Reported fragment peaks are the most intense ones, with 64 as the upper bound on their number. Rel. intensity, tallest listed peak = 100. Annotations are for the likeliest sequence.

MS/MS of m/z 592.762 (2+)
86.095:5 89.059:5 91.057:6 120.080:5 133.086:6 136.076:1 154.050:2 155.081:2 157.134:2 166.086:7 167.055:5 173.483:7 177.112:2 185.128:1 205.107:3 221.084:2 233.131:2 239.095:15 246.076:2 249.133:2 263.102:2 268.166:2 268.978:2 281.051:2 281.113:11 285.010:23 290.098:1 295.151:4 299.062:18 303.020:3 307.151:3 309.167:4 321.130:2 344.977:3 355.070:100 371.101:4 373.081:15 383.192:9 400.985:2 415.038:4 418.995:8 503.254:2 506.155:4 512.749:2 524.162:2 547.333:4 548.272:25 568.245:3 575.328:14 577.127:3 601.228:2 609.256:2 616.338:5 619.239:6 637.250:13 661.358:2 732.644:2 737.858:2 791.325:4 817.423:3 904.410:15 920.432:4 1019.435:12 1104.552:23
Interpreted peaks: y1 +F (166.09), y2 +D (281.11), y5 +PGL (548.27), y6 +L (661.36), b5 (524.16), b6 +L (637.25), b8 +PG (791.33), b9 +L (904.41), b10 +D (1019.44), y2-H2O (263.10), b5-H2O (506.16), b6-H2O (619.24), a6 (609.26), internal LPG (268.17), internal SSD (290.10), internal DLPG (383.19), imm. L/I (86.10), imm. F (120.08)
Sequences that fit:
1) SM[Oxidation]SSDLPGLDF, 0.99
Mods: oxidation on M2
Formula: C50H77N11O20S
Theoretical neutral mass: 1183.5067 Da
Share of listed intensity explained: 28%
Backbone bonds with an ion: 5 of 10
Organism: Homo sapiens
Measured neutral mass: 1183.509 Da

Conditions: Species: Homo sapiens. Sample details: run type: fraction series; strain: SK-N-MC expressing HLA-A*02:01; material: cells; health: Ewing sarcoma; treatment: untreated; extract: HLA class I peptides (bb7.2 immunoprecipitation); fraction: 1. Protease digestion: not performed. Instrument for these spectra: Orbitrap Fusion.